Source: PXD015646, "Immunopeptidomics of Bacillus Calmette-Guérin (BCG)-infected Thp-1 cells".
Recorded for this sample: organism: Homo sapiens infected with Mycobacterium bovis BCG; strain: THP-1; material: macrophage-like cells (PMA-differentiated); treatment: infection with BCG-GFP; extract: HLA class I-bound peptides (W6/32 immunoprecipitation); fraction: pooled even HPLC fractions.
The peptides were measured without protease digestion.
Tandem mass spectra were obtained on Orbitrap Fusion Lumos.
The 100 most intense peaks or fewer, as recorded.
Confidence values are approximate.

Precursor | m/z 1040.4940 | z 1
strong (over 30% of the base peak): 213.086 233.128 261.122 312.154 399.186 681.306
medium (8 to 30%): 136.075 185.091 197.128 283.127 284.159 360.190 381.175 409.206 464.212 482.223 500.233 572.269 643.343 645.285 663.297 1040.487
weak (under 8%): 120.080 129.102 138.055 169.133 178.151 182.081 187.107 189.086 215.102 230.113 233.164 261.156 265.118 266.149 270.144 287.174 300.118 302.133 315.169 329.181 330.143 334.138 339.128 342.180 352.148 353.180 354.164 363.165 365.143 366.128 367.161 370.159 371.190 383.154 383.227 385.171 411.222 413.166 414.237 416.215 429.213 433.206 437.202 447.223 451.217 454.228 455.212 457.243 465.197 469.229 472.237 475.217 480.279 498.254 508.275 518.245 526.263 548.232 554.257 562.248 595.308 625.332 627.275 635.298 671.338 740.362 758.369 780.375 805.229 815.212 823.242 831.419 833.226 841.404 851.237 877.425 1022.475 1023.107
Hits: {"YPVPDVSTY": "99%"}
PTMs: none
Calculated monoisotopic mass: 1039.4862 Da
Error: +0.5 ppm
Bond coverage: 8 of 8
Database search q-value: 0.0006
Source protein: RNA-binding protein 10 (RBM10, P98175)
Residues: 564-572
Observed mass: 1039.487 Da
Order not shown by the fragments: none
Peak identities: 136.08 is immonium Y; 182.08 is y1; 233.13 is a2; 261.12 is b2; 265.12 is y2-H2O; 283.13 is y2; 302.13 is int DVS; 312.15 is int VPD; 352.15 is y3-H2O; 360.19 is b3; 370.16 is y3; 399.19 is int PDVS; 409.21 is int PVPD; 411.22 is int VPDV; 451.22 is y4-H2O; 457.24 is b4; 469.23 is y4; 500.23 is int PDVST; 508.28 is int PVPDV; 554.26 is b5-H2O; 572.27 is b5; 595.31 is int PVPDVS; 643.34 is a6; 663.30 is y6-H2O; 671.34 is b6; 681.31 is y6; 740.36 is b7-H2O; 758.37 is b7; 780.38 is y7; 841.40 is b8-H2O; 877.43 is y8; 1022.48 is prec-H2O; 1040.49 is prec